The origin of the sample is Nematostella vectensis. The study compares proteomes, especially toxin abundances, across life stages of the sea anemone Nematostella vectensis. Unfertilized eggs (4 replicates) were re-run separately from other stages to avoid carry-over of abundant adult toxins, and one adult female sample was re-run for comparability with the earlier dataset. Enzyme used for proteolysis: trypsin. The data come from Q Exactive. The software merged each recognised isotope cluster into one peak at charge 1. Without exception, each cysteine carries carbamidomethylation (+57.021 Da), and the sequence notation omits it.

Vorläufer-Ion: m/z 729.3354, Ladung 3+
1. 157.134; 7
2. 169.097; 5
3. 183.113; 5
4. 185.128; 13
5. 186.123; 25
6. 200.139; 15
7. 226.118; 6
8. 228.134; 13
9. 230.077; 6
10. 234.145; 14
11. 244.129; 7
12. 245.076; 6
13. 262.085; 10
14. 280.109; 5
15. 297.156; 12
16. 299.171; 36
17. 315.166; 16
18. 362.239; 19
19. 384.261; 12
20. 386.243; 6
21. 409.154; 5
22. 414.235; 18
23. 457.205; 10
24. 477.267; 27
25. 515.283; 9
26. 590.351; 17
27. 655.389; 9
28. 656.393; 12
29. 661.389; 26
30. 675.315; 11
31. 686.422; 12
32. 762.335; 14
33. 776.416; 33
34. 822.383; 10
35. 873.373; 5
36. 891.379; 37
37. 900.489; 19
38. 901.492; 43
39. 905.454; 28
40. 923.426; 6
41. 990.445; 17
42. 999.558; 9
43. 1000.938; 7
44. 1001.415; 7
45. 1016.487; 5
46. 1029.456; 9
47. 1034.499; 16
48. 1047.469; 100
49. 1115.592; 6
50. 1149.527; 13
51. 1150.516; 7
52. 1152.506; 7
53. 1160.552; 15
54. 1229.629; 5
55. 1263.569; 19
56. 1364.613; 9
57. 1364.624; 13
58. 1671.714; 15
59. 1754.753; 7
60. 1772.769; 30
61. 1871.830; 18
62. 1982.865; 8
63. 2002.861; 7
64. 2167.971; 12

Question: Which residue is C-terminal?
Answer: Residue: lysine (K).

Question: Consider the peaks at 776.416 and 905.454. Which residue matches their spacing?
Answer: The gap is 129.038, which matches glutamate (E), residue mass 129.043.

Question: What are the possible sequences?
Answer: GKEVTCFTNDEEDAIDKSK
Probability correct: 99%

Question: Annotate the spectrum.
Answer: internal-AI-CO 157.134; b2-NH3 169.097; internal-AI 185.128; b2 186.123; internal-ND 230.077; y2 234.145; internal-DK 244.129; internal-DE 245.076; internal-TC 262.085; b3-H2O 297.156; b3 315.166; y3 362.239; a4 386.243; internal-TCF 409.154; b4 414.235; y4 477.267; b5 515.283; y5 590.351; y6 661.389; b6 675.315; y7 776.416; b7 822.383; y8 905.454; b8 923.426; y17^2 1000.938; y9-H2O 1016.487; y9 1034.499; y10 1149.527; b10 1152.506; y11 1263.569; y12 1364.613; y14 1671.714; y15-H2O 1754.753; y15 1772.769; y16 1871.830; y17-H2O 1982.865